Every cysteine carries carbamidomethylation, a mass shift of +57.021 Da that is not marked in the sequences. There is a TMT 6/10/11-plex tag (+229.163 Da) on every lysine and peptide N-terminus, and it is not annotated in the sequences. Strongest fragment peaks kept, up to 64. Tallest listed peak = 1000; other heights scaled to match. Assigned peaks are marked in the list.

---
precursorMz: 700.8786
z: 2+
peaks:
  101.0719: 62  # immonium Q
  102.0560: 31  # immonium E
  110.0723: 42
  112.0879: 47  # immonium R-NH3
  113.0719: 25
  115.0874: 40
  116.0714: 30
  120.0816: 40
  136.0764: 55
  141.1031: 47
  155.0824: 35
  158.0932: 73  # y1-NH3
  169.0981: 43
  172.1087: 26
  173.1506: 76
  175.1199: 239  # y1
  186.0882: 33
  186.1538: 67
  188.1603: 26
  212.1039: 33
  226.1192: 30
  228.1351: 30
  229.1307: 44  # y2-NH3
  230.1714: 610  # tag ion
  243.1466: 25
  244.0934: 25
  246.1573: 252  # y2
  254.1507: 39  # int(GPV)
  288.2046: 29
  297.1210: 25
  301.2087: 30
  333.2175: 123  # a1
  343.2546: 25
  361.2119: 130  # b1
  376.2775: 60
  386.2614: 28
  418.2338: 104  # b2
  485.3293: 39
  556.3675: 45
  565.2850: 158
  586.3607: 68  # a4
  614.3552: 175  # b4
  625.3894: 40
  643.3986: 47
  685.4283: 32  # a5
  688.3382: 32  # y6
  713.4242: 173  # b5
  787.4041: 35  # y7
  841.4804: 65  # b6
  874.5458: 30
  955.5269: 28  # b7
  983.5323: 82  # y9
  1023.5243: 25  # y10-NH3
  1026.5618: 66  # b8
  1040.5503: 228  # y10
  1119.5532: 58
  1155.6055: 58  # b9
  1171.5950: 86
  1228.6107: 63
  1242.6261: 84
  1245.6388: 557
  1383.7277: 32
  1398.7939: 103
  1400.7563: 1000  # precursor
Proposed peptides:
1. MGPVVQNAEAR 99%
Formula: C56[13C]4H102N17[15N]O18S | Calculated monoisotopic mass: 1399.7445 Da | Precursor mass error: -1.3 ppm | Cleavages seen: 9 of 10 | Precursor neutral mass: 1399.743 Da | Order taken from the database: P3-V4

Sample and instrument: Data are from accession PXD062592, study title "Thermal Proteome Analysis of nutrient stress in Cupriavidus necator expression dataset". organism=Cupriavidus necator H16. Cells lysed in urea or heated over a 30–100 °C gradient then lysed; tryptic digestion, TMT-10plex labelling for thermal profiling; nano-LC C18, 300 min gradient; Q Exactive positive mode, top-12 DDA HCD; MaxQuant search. Sample details: strain: H16; material: cells. For digestion, trypsin was used. Mass spectrometer used: Q Exactive. Where isotope peaks gave a fragment's charge, it was converted to its singly charged m/z.